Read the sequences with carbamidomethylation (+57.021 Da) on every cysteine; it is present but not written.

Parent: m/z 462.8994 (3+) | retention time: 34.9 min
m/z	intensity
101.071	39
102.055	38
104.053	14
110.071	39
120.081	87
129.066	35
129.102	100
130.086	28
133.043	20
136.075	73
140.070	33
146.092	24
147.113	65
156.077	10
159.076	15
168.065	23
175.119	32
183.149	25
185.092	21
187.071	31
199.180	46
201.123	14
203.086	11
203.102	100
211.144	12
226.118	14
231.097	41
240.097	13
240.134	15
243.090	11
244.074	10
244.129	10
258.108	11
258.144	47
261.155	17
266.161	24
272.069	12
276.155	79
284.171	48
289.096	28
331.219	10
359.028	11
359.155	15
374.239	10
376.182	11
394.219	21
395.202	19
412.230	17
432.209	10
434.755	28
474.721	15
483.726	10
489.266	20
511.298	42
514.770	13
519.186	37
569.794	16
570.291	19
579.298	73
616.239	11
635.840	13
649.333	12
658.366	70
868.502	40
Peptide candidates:
1. TEQCPLFVQHK, 99%
PTMs: only the fixed ones | Formula: C61H95N17O18S | Calculated monoisotopic mass: 1385.6762 Da | Share of listed intensity explained: 52% | Bond coverage: 9 of 10 | Protein: RING finger protein unkempt homolog (UNK, Q9C0B0) | Species: Homo sapiens
Ions assigned:
147.113  y1
284.171  y2
412.230  y3
511.298  y4
658.366  y5
868.502  y7
434.755  y7 2+
514.770  y8 2+
231.097  b2
359.155  b3
519.186  b4
616.239  b5
129.102  y1-H2O
130.086  y1-NH3
266.161  y2-H2O
394.219  y3-H2O
395.202  y3-NH3
570.291  y9-NH3 2+
203.102  a2
101.071  imm Q
102.055  imm E
110.071  imm H
120.081  imm F
133.043  imm C(cam)

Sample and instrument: Sample from Homo sapiens. The sample: method: strong cation exchange fractionation; extract: strong cation exchange peptide fraction; fraction: SCX fraction 5. The protease used was trypsin. Fragment ions were generated by HCD.